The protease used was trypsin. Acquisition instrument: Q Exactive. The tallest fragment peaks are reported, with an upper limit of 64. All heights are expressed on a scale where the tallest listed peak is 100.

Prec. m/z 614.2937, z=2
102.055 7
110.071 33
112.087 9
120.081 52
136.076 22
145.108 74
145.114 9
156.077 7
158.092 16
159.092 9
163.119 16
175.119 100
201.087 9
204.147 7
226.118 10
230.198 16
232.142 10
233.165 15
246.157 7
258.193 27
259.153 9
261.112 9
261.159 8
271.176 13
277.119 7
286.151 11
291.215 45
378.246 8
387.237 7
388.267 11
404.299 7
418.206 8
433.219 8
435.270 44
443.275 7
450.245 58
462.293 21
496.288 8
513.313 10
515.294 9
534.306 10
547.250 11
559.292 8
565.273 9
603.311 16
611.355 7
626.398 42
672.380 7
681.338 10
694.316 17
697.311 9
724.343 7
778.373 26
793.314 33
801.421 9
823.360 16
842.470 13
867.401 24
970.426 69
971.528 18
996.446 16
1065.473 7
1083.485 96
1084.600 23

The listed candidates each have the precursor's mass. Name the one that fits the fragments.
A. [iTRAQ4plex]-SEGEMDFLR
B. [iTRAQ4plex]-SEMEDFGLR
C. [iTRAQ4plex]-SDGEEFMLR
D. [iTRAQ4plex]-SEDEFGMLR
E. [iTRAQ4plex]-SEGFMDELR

The peptide is [iTRAQ4plex]-SEGEMDFLR (A).

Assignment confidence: confident
Fragment annotation: 102.055 [imm(E)] | 112.087 [imm(R-NH3)] | 120.081 [imm(F)] | 145.108 [whole tag] | 158.092 [y1-NH3] | 175.119 [y1] | 204.147 [a1] | 232.142 [b1] | 271.176 [y2-NH3] | 418.206 [b3] | 435.270 [y3] | 547.250 [b4] | 681.338 [y5] | 793.314 [b6] | 867.401 [y7] | 996.446 [y8]